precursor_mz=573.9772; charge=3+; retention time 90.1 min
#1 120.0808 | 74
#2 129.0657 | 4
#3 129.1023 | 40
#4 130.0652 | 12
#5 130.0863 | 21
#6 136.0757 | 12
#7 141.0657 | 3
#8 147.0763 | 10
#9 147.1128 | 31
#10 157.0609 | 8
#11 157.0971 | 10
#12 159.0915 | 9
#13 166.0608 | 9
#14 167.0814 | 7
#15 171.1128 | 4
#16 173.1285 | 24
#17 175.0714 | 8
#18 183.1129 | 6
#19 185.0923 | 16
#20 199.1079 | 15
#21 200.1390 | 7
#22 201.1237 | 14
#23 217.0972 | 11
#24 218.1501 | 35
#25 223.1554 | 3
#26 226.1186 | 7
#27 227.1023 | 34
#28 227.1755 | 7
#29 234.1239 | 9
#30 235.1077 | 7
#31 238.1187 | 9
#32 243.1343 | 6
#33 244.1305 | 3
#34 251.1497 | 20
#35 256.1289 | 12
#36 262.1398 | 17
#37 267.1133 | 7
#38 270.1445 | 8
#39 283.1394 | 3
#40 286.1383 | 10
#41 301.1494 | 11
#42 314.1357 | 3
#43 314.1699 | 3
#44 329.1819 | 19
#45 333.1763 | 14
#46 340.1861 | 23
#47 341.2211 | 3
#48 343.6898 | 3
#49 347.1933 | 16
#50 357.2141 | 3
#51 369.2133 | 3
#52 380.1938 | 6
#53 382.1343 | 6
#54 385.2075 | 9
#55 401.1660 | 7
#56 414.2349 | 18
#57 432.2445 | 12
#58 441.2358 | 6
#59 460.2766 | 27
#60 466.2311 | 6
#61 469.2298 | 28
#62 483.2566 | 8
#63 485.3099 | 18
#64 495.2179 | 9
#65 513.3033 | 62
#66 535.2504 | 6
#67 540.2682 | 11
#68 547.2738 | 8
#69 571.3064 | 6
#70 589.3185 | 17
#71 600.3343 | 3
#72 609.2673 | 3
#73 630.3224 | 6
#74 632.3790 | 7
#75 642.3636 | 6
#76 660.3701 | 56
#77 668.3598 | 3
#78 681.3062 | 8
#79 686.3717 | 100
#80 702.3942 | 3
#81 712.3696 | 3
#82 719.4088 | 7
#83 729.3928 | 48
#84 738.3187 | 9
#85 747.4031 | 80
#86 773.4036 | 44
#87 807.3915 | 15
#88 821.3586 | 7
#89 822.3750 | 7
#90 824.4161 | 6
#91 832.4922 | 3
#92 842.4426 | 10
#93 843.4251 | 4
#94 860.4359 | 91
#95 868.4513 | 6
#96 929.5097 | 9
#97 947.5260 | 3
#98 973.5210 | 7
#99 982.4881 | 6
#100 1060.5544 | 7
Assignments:
Imm-F 120.0808
y1-H2O 129.1023
y1-NH3 130.0863
int(SS-CO) 147.0763
y1 147.1128
int(SS-H2O) 157.0609
int(SP-CO) 157.0971
int(SP-H2O) 167.0814
int(SS) 175.0714
int(SP) 185.0923
b4-NH3++ 199.1079
y2-H2O 200.1390
y2-NH3 201.1237
int(FS-H2O) 217.0972
y2 218.1501
int(PE) 227.1023
int(FS) 235.1077
int(EL) 243.1343
b3-H2O 283.1394
int(GDL) 286.1383
b3 301.1494
int(SPE) 314.1357
int(LEA) 314.1699
y3-H2O 329.1819
int(PEL) 340.1861
y6++ 343.6898
y3 347.1933
int(GDLV) 385.2075
int(SSPE) 401.1660
b4 414.2349
y4 460.2766
int(PELE) 469.2298
a5 485.3099
b5 513.3033
int(PELEA) 540.2682
y5-H2O 571.3064
y5 589.3185
a6 632.3790
b6-H2O 642.3636
b6 660.3701
y6-H2O 668.3598
y6 686.3717
a7 719.4088
b7-H2O 729.3928
b7 747.4031
y7 773.4036
y8 860.4359
b9-H2O 929.5097
b9 947.5260
y9 973.5210
y10 1060.5544
Possible identities:
#1 KGDLVFSISSPELEAK - firm
Formula: C77H126N18O26 | Calculated monoisotopic mass: 1718.9091 Da | Precursor mass error: +0.4 ppm | Source protein: 36 kDa antigen (HP_1488, P94851) | Measured neutral mass: 1718.910 Da
Probable co-eluting peptide: IHEDWGTTPSAINHALDVADK, 4+, precursor 573.28. Ions: b2 251.1497, y2 262.1398, y3 333.1763, b3 380.1938, y4 432.2445, b4 495.2179, y5 547.2738, b6 738.3187, y8 868.4513

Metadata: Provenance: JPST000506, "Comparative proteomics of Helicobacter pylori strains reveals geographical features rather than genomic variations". Sample details: organism: Helicobacter pylori. Digest: trypsin.